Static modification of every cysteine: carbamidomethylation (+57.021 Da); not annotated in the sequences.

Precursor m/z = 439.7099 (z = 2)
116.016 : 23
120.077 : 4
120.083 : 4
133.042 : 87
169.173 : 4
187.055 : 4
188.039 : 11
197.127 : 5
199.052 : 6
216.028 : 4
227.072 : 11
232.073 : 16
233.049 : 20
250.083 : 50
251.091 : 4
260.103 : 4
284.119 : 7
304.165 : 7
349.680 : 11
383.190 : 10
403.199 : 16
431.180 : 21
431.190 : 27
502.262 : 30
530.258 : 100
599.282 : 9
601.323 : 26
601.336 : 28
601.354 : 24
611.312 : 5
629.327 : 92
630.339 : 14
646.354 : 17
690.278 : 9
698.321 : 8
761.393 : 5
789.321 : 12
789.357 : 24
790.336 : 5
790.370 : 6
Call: VPEGFVCA
Chance of being right: 99%
Modifications: only the fixed ones
Monoisotopic mass: 877.4004 Da
Mass error: +5.5 ppm
Precursor neutral mass: 877.405 Da
Annotation: y2 +CA at 250.083, b2 +VP at 197.127, b4 +EG at 383.190, b5 +F at 530.258, b6 +V at 629.327, b7 +C at 789.357, y2-H2O at 232.073, b6-H2O at 611.312, a5 at 502.262, a6 at 601.336, parent-NH3++ at 431.190, VC internal at 260.103, PEG internal at 284.119, GFV internal at 304.165, PEGFVC internal at 690.278, imm(C(cam)) at 133.042, y2 M+1 at 251.091, b6 M+1 at 630.339, b7 M+1 at 790.370

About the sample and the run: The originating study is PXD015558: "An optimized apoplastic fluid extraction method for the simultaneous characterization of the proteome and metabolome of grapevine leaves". Species: Vitis vinifera. Conditions of this sample: material: leaf apoplastic fluid; extract: apoplastic proteins, methanol/ammonium acetate precipitated, in-gel trypsin digest. Proteins were subjected to digestion with trypsin. Spectra from TripleTOF 6600.